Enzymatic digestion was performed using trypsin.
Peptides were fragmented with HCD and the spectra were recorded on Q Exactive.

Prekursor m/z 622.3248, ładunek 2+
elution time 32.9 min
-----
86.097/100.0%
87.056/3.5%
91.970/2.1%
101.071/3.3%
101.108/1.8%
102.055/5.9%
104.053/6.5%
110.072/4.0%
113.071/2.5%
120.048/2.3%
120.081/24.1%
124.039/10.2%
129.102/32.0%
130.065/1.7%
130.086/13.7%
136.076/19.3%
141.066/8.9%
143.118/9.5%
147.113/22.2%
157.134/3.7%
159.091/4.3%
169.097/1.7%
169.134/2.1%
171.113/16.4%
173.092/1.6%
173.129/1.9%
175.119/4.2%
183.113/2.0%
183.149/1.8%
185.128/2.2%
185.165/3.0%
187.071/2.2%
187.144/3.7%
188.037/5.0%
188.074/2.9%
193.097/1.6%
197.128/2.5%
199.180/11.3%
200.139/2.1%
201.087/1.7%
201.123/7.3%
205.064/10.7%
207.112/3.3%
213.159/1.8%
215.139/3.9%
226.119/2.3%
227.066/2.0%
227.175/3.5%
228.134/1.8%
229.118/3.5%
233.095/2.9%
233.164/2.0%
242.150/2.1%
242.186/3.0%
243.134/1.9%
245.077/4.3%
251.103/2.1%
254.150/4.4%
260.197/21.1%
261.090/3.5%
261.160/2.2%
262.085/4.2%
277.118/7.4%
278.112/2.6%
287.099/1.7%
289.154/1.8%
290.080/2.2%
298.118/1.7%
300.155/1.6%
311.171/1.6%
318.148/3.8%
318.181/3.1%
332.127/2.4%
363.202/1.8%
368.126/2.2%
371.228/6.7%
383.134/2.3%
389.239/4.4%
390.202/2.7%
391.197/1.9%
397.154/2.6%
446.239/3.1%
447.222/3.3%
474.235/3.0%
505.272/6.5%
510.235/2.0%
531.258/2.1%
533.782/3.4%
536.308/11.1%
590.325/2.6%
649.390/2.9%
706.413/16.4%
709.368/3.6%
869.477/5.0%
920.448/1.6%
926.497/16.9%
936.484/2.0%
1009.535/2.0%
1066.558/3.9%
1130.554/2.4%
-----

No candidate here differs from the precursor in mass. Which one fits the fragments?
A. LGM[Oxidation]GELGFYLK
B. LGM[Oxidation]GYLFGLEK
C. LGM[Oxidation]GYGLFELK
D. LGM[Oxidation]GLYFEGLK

Option: C; peptide: LGM[Oxidation]GYGLFELK.

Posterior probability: 0.99
Interpreted peaks: 147.11 y1, 260.20 y2, 389.24 y3, 536.31 y4, 649.39 y5, 706.41 y6, 869.48 y7, 926.50 y8, 1130.55 y10, 171.11 b2, 318.15 b3, 129.10 y1-H2O, 130.09 y1-NH3, 242.19 y2-H2O, 371.23 y3-H2O, 1009.54 y9-CH4SO, 1066.56 y10-CH4SO, 254.15 b3-CH4SO, 311.17 b4-CH4SO, 474.24 b5-CH4SO, 531.26 b6-CH4SO, 920.45 b9-CH4SO, 143.12 a2, 590.33 precursor-CH4SO^2, 205.06 internal GM[Oxidation], 215.14 internal EL-CO, 233.16 internal LF-CO, 243.13 internal EL, 261.16 internal LF, 262.09 internal GM[Oxidation]G, 277.12 internal FE, 278.11 internal GYG, 318.18 internal GLF, 368.13 internal M[Oxidation]GY, 390.20 internal LFE, 391.20 internal GYGL, 447.22 internal GLFE, 86.10 imm(L/I), 101.11 imm(K), 102.06 imm(E), 104.05 imm(M), 120.08 imm(F), 136.08 imm(Y)